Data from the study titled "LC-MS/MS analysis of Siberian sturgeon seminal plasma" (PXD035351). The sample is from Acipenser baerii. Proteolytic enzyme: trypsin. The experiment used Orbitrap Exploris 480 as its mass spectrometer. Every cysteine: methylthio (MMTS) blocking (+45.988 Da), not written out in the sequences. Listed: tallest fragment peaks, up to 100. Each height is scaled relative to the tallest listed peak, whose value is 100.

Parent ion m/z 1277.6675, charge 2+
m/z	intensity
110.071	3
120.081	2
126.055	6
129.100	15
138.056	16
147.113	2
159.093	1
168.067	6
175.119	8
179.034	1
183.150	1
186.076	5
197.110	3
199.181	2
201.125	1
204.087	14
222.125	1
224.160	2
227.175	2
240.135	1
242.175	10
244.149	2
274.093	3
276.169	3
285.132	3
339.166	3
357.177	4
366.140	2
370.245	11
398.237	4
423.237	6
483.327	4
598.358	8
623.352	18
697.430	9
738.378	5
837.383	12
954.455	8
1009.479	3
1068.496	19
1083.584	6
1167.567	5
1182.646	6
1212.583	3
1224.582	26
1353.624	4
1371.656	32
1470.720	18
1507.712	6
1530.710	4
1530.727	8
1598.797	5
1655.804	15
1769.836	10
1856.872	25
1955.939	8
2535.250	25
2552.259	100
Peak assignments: y1+ +R = 175.119 | y2+ +T = 276.169 | y3+ +F = 423.237 | y5+ +SI = 623.352 | y6+ +D = 738.378 | y8+ +SE = 954.455 | y9+ +N = 1068.496 | y10+ +V = 1167.567 | y11+ +G = 1224.582 | y12+ +F = 1371.656 | y13+ +V = 1470.720 | y14+ +Q = 1598.797 | y15+ +G = 1655.804 | y16+ +N = 1769.836 | y17+ +S = 1856.872 | y18+ +V = 1955.939 | b3+ +LKQ = 370.245 | b4+ +I = 483.327 | b5+ +D = 598.358 | b6+ +V = 697.430 | b10+ = 1083.584 | b11+ +V = 1182.646 | b19++ = 1009.479 | y12-H2O+ = 1353.624 | SI internal = 201.125 | QID internal = 357.177 | imm. F = 120.081
Best hit: LKQIDVSNGQVFGVNSEDSIFTR via the M+1 peak [very likely]
Formula: C111H177N31O38
Theoretical neutral mass: 2552.2871 Da
Measured neutral mass: 2553.320 Da (M+1 peak)